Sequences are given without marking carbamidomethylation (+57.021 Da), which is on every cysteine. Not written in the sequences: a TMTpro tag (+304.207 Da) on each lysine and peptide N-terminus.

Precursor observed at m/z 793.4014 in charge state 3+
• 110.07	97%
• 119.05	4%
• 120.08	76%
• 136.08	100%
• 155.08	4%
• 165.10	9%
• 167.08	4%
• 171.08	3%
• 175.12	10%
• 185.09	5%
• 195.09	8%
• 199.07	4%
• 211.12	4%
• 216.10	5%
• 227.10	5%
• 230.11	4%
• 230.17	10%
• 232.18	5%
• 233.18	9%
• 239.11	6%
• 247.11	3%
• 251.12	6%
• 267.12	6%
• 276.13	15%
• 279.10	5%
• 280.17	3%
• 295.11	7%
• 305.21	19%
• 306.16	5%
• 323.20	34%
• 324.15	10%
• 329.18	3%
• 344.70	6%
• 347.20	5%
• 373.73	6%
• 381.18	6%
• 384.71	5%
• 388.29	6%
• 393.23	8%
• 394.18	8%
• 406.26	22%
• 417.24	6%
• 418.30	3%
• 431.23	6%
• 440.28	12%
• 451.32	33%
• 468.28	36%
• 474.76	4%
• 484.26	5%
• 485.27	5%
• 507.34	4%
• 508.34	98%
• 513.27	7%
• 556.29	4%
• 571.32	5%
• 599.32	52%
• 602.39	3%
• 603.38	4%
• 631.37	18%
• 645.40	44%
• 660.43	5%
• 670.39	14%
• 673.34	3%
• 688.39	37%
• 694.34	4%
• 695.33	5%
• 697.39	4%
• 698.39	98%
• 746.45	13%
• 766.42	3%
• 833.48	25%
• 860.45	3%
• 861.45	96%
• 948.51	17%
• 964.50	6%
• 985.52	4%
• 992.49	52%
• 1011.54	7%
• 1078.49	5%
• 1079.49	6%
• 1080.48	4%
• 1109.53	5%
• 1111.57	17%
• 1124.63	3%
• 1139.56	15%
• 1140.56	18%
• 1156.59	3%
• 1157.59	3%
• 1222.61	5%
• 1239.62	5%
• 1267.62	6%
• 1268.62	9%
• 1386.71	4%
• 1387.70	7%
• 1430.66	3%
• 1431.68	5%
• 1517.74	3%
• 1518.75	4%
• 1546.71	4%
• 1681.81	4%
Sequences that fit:
1) YMVYMFQYDSTHGK, probability 99%
Mods: only the fixed ones
Molecular formula: C97[13C]14H162N20[15N]4O29S2
Theoretical neutral mass: 2377.1732 Da
Mass error: +3.9 ppm
Share of listed intensity explained: 75%
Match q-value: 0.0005
Protein: Glyceraldehyde-3-phosphate dehydrogenase (GAPDH, P04406)
Location: 42-55
Organism: Homo sapiens
Specificity: one end was not made by the enzyme
Residues whose order the peaks leave open: none
Assigned peaks: 136.08 immonium Y, 508.34 y2, 698.39 b3, 110.07 immonium H, 861.45 b4, 120.08 immonium F, 599.32 b2, 992.49 b5, 645.40 y3, 468.28 b1, 323.20 y3^2, 451.32 y1, 833.48 y5, 305.21 intact tag, 1140.56 b6+i, 1111.57 y7, 948.51 y6, 1139.56 b6, 276.13 int. FQ, 670.39 a3, 746.45 y4, 440.28 a1, 1268.62 b7+i, 394.18 int. MVY, 195.09 int. HG, 295.11 int. YM, 1267.62 b7, 417.24 y5^2, 239.11 int. TH, 267.12 int. YM-CO, 373.73 y4^2, 964.50 a5, 1222.61 y8-NH3, 1239.62 y8, 571.32 a2, 279.10 int. YD, 1518.75 y10+i, 556.29 y7^2, 474.76 y6^2, 211.12 int. TH-CO, 1517.74 y10

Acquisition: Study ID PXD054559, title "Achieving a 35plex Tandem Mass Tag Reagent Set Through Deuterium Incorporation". Source organism: Homo sapiens. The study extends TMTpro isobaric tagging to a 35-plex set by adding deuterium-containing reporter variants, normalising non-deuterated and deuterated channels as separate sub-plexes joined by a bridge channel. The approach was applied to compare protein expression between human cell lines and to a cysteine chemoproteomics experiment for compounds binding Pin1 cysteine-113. Sample conditions: material: cells. Peptides were produced with trypsin as the protease. The fragmentation method was HCD.